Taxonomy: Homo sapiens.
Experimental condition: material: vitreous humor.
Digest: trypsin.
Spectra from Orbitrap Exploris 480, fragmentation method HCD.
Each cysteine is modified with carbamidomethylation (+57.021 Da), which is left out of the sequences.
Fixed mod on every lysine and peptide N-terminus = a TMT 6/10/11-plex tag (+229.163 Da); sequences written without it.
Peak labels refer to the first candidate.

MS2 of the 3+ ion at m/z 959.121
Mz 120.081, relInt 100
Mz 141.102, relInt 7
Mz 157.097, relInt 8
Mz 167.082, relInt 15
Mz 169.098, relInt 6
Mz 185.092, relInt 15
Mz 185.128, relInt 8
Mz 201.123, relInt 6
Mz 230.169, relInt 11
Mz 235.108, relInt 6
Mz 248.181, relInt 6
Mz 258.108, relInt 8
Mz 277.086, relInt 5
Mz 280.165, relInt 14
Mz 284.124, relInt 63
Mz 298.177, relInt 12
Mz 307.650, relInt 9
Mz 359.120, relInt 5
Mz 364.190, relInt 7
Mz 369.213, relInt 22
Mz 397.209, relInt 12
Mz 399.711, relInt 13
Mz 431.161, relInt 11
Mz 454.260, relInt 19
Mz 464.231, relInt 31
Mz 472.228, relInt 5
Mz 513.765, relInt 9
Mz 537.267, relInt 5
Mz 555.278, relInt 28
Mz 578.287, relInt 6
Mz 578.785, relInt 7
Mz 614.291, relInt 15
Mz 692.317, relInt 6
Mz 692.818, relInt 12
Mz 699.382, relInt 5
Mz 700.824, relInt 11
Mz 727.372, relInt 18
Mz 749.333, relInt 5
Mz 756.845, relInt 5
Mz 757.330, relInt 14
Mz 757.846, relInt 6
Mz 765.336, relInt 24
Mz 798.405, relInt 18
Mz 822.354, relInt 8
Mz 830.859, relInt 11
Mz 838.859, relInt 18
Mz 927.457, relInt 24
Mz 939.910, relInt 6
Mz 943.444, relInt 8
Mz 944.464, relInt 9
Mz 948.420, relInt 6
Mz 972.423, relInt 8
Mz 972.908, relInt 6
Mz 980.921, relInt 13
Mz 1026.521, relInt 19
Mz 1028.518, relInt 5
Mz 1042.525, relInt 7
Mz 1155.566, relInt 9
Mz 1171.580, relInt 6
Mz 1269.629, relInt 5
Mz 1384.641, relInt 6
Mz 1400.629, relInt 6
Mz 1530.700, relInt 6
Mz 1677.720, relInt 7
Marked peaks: b2 +SH = 454.260, b3 +C = 614.291, b3(2+) = 307.650, b4 +I = 727.372, b4(2+) = 364.190, b5 +A = 798.405, b5(2+) = 399.711, b6 +E = 927.457, b6(2+) = 464.231, b7 +V = 1026.521, b7(2+) = 513.765, b8 +E = 1155.566, b8(2+) = 578.287, b9 +N = 1269.629, b10 +D = 1384.641, b10(2+) = 692.818, b11(2+) +E = 757.330, b12(2+) +M[Oxidation] = 830.859, b15(2+) +PAD = 972.423, b12-NH3(2+) = 822.354, a4 = 699.382, internal PA-CO = 141.102, internal PS-CO = 157.097, internal PS-H2O = 167.082, internal PA = 169.098, internal PS = 185.092, internal IA = 185.128, internal SL = 201.123, internal AAD = 258.108, internal EM[Oxidation] = 277.086, internal LPS-H2O = 280.165, internal PAD = 284.124, internal LPS = 298.177, internal END = 359.120, internal PSLA = 369.213, internal PADL = 397.209, internal M[Oxidation]PAD = 431.161, internal PSLAAD = 555.278, Imm-F = 120.081, tag ion = 230.169, b8(2+) iso1 = 578.785
Top candidate: SHCIAEVENDEM[Oxidation]PADLPSLAADFV
Certainty: 85%
Other candidates: something else, probability 15%
Mods: oxidation on M12
Calculated mass: 2874.3255 Da
Intensity explained: 78%
Protein: Albumin (ALB, P02768)
Position in protein: 311-334
Species: Homo sapiens
Cleavage: one end was not made by the enzyme
Order not shown by the fragments: S1-H2, P13-D15, L16-V24